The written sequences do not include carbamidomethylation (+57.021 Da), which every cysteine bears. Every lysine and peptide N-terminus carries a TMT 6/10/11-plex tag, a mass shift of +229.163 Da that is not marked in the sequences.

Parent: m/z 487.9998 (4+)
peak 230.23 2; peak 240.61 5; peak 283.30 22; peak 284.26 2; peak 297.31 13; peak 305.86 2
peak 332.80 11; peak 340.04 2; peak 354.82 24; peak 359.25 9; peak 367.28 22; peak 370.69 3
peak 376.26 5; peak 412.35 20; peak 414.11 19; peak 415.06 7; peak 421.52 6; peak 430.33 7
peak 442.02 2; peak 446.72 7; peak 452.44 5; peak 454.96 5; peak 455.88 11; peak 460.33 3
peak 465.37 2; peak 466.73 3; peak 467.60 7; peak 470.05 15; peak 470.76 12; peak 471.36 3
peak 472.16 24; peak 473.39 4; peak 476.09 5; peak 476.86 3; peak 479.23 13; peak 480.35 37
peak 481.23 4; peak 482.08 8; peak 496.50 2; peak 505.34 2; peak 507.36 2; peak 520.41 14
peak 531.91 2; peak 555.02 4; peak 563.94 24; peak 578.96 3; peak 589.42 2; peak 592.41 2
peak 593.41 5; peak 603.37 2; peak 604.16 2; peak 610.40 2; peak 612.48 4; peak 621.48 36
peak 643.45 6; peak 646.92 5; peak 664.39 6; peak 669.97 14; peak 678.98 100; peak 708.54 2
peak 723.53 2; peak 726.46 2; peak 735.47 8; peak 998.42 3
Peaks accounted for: 359.25 is y3 +PSR; 430.33 is y4 +A; 664.39 is y6 +PH; 332.80 is y6^2; 470.76 is y8^2 +M[Oxidation]E; 520.41 is y9^2 +V; 563.94 is y10^2 +S; 621.48 is y11^2 +D; 678.98 is y12^2 +D; 735.47 is y13^2 +L; 367.28 is b1 +H; 480.35 is b2 +L; 593.41 is b3 +L; 297.31 is b3^2; 354.82 is b4^2 +D; 455.88 is b6^2 +DS; 578.96 is b8^2 +VM[Oxidation]; 643.45 is b9^2 +E; 669.97 is y12-18^2; 452.44 is a2; 412.35 is b5^2 or y4-18; 481.23 is b2 M+1
Peptide call: HLLDDSVM[Oxidation]EPHAPSR [99%]
Mods: oxidation on M8
Elemental formula: C80[13C]4H134N23[15N]O27S
Calculated monoisotopic mass: 1947.9676 Da
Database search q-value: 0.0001
From protein: Ras-specific guanine nucleotide-releasing factor RalGPS2 (RALGPS2, Q86X27)
Species: Homo sapiens
Measured neutral mass: 1947.970 Da

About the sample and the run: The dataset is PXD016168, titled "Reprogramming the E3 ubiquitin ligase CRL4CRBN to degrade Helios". Sample origin: Homo sapiens. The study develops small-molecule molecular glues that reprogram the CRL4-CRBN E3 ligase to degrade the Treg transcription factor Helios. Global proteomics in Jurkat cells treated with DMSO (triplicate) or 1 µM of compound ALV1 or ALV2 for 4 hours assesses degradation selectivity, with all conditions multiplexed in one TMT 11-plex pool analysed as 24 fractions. The peptides result from digestion with trypsin. Recorded with CID fragmentation (instrument: Orbitrap Fusion Lumos). Fragment m/z values are accurate only to about 0.5.